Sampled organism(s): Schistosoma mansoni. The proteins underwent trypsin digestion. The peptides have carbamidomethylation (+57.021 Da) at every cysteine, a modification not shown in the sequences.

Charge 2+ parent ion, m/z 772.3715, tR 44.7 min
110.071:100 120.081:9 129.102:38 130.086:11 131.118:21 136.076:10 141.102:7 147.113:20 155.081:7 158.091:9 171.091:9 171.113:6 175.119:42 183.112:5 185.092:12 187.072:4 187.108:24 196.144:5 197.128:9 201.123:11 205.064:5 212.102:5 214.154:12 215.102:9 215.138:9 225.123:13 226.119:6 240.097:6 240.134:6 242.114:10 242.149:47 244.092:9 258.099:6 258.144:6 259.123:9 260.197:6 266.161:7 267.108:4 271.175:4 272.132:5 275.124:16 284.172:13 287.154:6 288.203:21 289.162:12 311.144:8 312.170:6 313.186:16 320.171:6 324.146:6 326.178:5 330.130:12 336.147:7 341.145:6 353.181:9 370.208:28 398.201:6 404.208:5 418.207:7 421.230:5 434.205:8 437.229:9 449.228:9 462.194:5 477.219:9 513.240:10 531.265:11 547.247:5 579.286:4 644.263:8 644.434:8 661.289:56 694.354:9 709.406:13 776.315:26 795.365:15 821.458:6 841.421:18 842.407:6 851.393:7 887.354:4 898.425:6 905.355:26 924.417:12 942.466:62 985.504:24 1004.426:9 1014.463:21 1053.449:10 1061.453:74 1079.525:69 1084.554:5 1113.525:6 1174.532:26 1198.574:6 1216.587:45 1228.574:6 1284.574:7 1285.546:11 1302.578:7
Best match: LQQIGVEN(deam)NEENR
Posterior probability: 0.99
Error: +0.7 ppm; Cleavages seen: 11 of 12; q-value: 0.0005; Source protein: Fructose-bisphosphate aldolase (P53442); Order taken from the database: L1-Q2
Interpreted peaks:
ion	m/z
y1-NH3	158.091
y1	175.119
a2	214.154
b2-NH3	225.123
b2	242.149
y2-NH3	272.132
y2	289.162
b3-NH3	353.181
b3	370.208
y3	418.207
y4	547.247
y5-NH3	644.263
y5	661.289
y6	776.315
y7-H2O	887.354
y7	905.355
y8	1004.426
y9	1061.453
y10	1174.532
y11-H2O	1284.574
y11	1302.578